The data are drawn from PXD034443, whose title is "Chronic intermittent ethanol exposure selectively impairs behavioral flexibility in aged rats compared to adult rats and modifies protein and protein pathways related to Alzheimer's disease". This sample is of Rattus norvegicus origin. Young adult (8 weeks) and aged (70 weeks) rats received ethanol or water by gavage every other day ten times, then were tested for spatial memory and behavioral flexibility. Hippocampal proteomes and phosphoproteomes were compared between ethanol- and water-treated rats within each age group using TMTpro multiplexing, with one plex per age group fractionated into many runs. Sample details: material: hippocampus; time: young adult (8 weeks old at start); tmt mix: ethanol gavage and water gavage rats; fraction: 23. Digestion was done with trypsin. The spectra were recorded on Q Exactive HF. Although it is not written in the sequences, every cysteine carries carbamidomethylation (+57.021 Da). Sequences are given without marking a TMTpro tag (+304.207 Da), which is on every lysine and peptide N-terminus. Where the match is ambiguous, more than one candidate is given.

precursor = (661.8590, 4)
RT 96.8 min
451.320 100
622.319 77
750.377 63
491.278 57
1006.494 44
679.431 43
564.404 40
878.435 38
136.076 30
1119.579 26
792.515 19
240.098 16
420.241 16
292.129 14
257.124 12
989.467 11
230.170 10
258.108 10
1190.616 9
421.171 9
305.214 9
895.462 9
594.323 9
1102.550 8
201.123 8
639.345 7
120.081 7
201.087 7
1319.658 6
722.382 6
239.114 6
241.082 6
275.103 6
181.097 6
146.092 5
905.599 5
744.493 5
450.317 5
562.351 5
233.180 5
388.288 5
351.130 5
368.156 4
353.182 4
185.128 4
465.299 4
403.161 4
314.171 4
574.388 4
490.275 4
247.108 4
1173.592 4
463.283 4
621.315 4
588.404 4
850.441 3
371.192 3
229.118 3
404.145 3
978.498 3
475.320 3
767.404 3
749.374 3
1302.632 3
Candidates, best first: {"DAMQQQLAEYQELLDIK": "99%"}
Molecular formula: C104[13C]14H192N24[15N]4O37S
Theoretical neutral mass: 2643.4075 Da
Precursor mass error: -0.2 ppm
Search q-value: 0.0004
Protein's organism: Rattus norvegicus
Neutral mass: 2643.407 Da
Order not shown by the fragments: Y10-E12
Identified fragments:
136.076  immonium Y
185.128  internal-LA
201.087  internal-AE
201.123  internal-LD-CO
229.118  internal-LD
240.098  internal-QE-H2O
257.124  internal-QQ
258.108  internal-QE
292.129  internal-YQ
305.214  whole tag
314.171  internal-LAE
353.182  internal-QEL-H2O
371.192  internal-QEL
403.161  internal-EYQ-H2O
420.241  b1
421.171  internal-EYQ
451.320  y1
463.283  a2
491.278  b2
564.404  y2
594.323  a3
622.319  b3
679.431  y3
722.382  a4
750.377  b4
792.515  y4
850.441  a5
878.435  b5
905.599  y5
978.498  a6
989.467  b6-NH3
1006.494  b6
1102.550  b7-NH3
1119.579  b7
1173.592  b8-NH3
1190.616  b8
1302.632  b9-NH3
1319.658  b9